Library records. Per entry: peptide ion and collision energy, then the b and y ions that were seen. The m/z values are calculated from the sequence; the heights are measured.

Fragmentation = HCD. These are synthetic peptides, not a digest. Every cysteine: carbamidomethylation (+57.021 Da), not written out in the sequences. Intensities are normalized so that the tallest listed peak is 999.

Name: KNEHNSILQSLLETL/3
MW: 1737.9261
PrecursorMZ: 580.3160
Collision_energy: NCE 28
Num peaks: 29
132.102 580 y1
233.150 999 y2
255.127 3 b4(2+)
312.148 27 b5(2+)
355.664 87 b6(2+)
362.192 64 y3
372.188 13 b3
412.206 102 b7(2+)
468.749 96 b8(2+)
475.276 16 y4
509.247 37 b4
532.778 127 b9(2+)
576.294 311 b10(2+)
623.290 22 b5
632.836 422 b11(2+)
675.392 46 y6
684.380 15 y12(2+)
689.378 346 b12(2+)
710.322 37 b6
748.901 10 y13(2+)
753.899 277 b13(2+)
804.423 84 b14(2+)
805.923 59 y14(2+)
823.406 55 b7
936.490 42 b8
1029.619 4 y9
1064.548 21 b9
1151.580 8 b10
1264.664 8 b11

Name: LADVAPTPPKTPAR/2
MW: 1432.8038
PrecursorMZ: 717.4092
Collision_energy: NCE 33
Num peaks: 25
175.119 41 y1
185.128 85 b2
300.155 367 b3
343.209 45 y3
383.732 330 y7(2+)
399.224 131 b4
434.256 19 y8(2+)
444.257 28 y4
470.261 98 b5
482.782 138 y9(2+)
518.301 148 y10(2+)
567.314 8 b6
567.835 46 y11(2+)
572.352 9 y5
625.349 64 y12(2+)
660.867 23 y13(2+)
668.361 14 b7
669.404 53 y6
766.457 271 y7
867.505 58 y8
964.557 999 y9
1035.595 238 y10
1091.609 6 b11
1134.663 14 y11
1249.690 20 y12

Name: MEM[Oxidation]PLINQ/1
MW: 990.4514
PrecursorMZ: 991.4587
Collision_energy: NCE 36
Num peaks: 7
147.076 136 y1
261.090 582 b2
261.119 262 y2
408.126 999 b3
505.179 124 b4
584.340 169 y5
618.263 133 b5

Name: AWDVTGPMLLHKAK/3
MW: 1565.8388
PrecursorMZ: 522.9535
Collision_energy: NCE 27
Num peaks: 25
147.113 31 y1
218.150 38 y2
242.156 6 y4(2+)
258.124 304 b2
298.698 5 y5(2+)
346.245 39 y3
355.240 3 y6(2+)
373.151 151 b3
469.286 90 y8(2+)
472.219 13 b4
483.304 58 y4
497.797 220 y9(2+)
548.321 479 y10(2+)
573.267 7 b5
596.388 49 y5
597.855 245 y11(2+)
655.368 999 y12(2+)
675.355 5 b12(2+)
709.472 27 y6
710.874 22 b13(2+)
748.408 57 y13(2+)
840.512 12 y7
937.565 57 y8
994.587 59 y9
1095.634 48 y10

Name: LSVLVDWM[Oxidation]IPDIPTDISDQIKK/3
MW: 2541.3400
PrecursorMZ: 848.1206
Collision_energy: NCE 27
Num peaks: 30
147.113 51 y1
201.123 268 b2
275.208 70 y2
300.192 619 b3
413.276 439 b4
512.344 192 b5
516.350 85 y4
572.814 999 y10(2+)
627.371 120 b6
629.356 134 y11(2+)
718.409 161 y6
735.396 747 y13(2+)
791.938 259 y14(2+)
813.451 95 b7
831.493 146 y7
865.456 234 y15(2+)
946.520 107 y8
958.495 326 y16(2+)
960.486 188 b8
1016.009 780 y17(2+)
1047.568 99 y9
1065.543 709 y18(2+)
1073.570 182 b9
1122.085 410 y19(2+)
1144.621 938 y10
1171.619 109 y20(2+)
1215.135 91 y21(2+)
1257.705 127 y11
1285.650 89 b11
1469.785 851 y13

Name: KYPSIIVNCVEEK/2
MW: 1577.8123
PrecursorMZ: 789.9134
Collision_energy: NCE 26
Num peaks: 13
147.113 76 y1
276.155 65 y2
292.166 437 b2
589.334 43 b5
644.334 565 y11(2+)
664.297 40 y5
725.866 370 y12(2+)
778.340 184 y6
877.408 228 y7
990.492 239 y8
1103.577 56 y9
1190.609 54 y10
1287.661 999 y11

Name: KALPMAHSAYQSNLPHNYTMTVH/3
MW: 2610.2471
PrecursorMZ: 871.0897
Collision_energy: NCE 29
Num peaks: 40
156.077 999 y1
200.139 43 b2
255.145 129 y2
313.223 236 b3
356.193 65 y3
410.276 15 b4
454.245 28 b9(2+)
487.233 35 y4
501.727 42 y8(2+)
541.317 17 b5
550.253 261 y9(2+)
588.281 44 y5
599.805 71 b11(2+)
606.795 22 y10(2+)
612.354 59 b6
643.322 46 b12(2+)
700.343 154 b13(2+)
707.333 18 y12(2+)
749.413 71 b7
751.344 59 y6
756.885 145 b14(2+)
771.362 15 y13(2+)
873.941 33 b16(2+)
907.482 36 b9
931.928 61 y16(2+)
1000.458 70 y17(2+)
1002.446 56 y8
1012.494 24 b18(2+)
1035.976 34 y18(2+)
1063.018 36 b19(2+)
1070.545 40 b10
1099.499 276 y9
1101.496 57 y19(2+)
1128.538 40 b20(2+)
1150.023 156 y20(2+)
1179.062 58 b21(2+)
1198.604 35 b11
1206.565 32 y21(2+)
1212.583 24 y10
1228.596 57 b22(2+)

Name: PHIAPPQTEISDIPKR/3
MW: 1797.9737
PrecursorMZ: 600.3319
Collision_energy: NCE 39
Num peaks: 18
175.119 999 y1
210.124 90 b4(2+)
235.119 764 b2
258.650 181 b5(2+)
348.203 228 b3
400.267 521 y3
419.240 451 b4
513.351 822 y4
516.293 301 b5
628.378 200 y5
642.351 112 y11(2+)
690.878 146 y12(2+)
715.410 557 y6
741.404 280 b7
828.494 260 y7
957.536 140 y8
971.495 174 b9
1058.584 256 y9